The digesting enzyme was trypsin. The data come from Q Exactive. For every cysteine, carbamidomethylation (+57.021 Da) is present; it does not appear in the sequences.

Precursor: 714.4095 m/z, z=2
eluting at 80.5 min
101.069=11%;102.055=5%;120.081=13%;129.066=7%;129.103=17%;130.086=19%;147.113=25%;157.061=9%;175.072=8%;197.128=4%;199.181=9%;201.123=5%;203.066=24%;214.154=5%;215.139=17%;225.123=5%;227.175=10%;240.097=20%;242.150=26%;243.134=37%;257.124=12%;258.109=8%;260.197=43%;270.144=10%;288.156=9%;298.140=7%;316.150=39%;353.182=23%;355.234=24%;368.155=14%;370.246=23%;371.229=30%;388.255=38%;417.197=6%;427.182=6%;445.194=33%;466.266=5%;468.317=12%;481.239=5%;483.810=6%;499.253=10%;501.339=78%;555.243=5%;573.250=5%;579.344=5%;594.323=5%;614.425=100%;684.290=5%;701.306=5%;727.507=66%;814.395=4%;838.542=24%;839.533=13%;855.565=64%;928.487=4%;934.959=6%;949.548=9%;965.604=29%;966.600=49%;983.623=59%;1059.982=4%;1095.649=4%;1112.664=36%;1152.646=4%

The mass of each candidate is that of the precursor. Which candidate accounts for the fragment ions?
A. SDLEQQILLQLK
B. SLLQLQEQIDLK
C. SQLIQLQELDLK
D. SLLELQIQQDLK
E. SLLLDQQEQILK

A
Matches (b and y ions) = 15 for A, 3 for B, 2 for C, 3 for D and 4 for E.

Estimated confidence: 0.99
Fragment matches:
y1 147.113
y2 260.197
y3 388.255
y4 501.339
y5 614.425
y6 727.507
y7 855.565
y8 983.623
y9 1112.664
b2 203.066
b3 316.150
b4 445.194
b5 573.250
b6 701.306
b7 814.395
y1-H2O 129.103
y1-NH3 130.086
y3-H2O 370.246
y3-NH3 371.229
y7-NH3 838.542
y8-NH3 966.600
y9-NH3 1095.649
b3-H2O 298.140
b4-H2O 427.182
b5-H2O 555.243
a2 175.072
a3 288.156
a4 417.197
IL-CO internal 199.181
QI-CO internal 214.154
LE-CO internal 215.139
LE-H2O internal 225.123
IL internal 227.175
EQ-H2O internal 240.097
QI internal 242.150
LE internal 243.134
QQ internal 257.124
EQ internal 258.109
QIL internal 355.234
QILL internal 468.317
LEQQ internal 499.253
imm E 102.055